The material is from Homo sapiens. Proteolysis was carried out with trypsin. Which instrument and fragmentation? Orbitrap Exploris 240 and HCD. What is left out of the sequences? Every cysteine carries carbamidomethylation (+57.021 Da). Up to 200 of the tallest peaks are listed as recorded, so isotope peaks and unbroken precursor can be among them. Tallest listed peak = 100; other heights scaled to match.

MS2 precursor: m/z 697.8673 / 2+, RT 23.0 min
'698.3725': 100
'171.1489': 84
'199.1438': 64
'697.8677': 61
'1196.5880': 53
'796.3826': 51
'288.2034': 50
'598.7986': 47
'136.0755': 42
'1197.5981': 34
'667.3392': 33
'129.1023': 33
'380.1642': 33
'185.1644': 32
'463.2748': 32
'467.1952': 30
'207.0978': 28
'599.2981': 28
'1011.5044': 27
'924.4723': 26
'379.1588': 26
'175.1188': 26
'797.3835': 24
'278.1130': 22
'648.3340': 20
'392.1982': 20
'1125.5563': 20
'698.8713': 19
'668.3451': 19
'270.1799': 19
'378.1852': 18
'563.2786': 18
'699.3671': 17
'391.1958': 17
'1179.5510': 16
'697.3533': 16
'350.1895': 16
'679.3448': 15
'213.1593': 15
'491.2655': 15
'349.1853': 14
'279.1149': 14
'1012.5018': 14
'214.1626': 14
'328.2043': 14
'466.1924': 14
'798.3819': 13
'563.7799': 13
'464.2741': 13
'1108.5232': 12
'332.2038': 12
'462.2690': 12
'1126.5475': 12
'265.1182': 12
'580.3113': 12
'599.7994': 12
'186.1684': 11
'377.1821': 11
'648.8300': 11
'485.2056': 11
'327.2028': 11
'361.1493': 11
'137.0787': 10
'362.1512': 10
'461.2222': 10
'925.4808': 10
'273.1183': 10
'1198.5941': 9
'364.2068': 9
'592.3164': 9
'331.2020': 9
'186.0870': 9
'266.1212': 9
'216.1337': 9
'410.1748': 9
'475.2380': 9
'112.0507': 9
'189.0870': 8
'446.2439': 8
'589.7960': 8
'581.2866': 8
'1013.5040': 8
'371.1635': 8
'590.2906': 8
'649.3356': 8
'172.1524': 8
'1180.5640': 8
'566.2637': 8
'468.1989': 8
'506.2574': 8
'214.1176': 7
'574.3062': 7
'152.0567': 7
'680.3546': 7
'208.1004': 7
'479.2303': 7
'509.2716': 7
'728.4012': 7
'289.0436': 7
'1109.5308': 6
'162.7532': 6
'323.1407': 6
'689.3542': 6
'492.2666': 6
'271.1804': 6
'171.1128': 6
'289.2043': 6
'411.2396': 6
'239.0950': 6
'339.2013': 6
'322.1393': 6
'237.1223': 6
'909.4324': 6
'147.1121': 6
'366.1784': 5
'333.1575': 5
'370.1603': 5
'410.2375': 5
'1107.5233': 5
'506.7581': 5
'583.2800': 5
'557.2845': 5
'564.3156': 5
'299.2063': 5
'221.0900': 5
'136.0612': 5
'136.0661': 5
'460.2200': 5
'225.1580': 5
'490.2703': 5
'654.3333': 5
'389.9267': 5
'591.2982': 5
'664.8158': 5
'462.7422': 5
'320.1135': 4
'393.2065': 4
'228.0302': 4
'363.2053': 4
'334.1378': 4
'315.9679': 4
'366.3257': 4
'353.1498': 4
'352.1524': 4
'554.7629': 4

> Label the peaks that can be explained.
m/z 136.0755: Y immonium
m/z 137.0787: Y immonium M+1
m/z 171.1128: internal VA
m/z 171.1489: a2
m/z 172.1524: a2 M+1
m/z 175.1188: y1
m/z 186.0870: internal AN
m/z 199.1438: b2
m/z 216.1337: internal SK
m/z 270.1799: b3
m/z 271.1804: b3 M+1
m/z 273.1183: internal ANS
m/z 288.2034: y2
m/z 289.2043: y2 M+1
m/z 462.7422: y7^2
m/z 506.2574: y8^2
m/z 506.7581: y8^2 M+1
m/z 554.7629: y9-NH3^2
m/z 563.2786: y9^2
m/z 563.7799: y9^2 M+1
m/z 580.3113: y4
m/z 589.7960: y10-H2O^2
m/z 598.7986: y10^2
m/z 599.2981: y10^2 M+1
m/z 599.7994: y10^2 M+2
m/z 648.3340: y11^2
m/z 648.8300: y11^2 M+1
m/z 649.3356: y11^2 M+2
m/z 667.3392: y5
m/z 668.3451: y5 M+1
m/z 689.3542: prec-NH3^2
m/z 697.8677: prec^2
m/z 698.3725: prec^2 M+1
m/z 698.8713: prec^2 M+2
m/z 699.3671: prec^2 M+3
m/z 728.4012: b7
m/z 796.3826: y6
m/z 797.3835: y6 M+1
m/z 798.3819: y6 M+2
m/z 924.4723: y7
m/z 925.4808: y7 M+1
m/z 1011.5044: y8
m/z 1012.5018: y8 M+1
m/z 1013.5040: y8 M+2
m/z 1107.5233: b10
m/z 1108.5232: y9-NH3
m/z 1109.5308: y9-NH3 M+1
m/z 1125.5563: y9
m/z 1179.5510: y10-NH3
m/z 1180.5640: y10-NH3 M+1
m/z 1196.5880: y10
m/z 1197.5981: y10 M+1
m/z 1198.5941: y10 M+2

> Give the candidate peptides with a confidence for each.
VVANSKESYELR
Confidence: very strong, 99%

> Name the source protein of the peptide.
Large ribosomal subunit protein eL22 (RPL22, P35268), residues 102 to 113.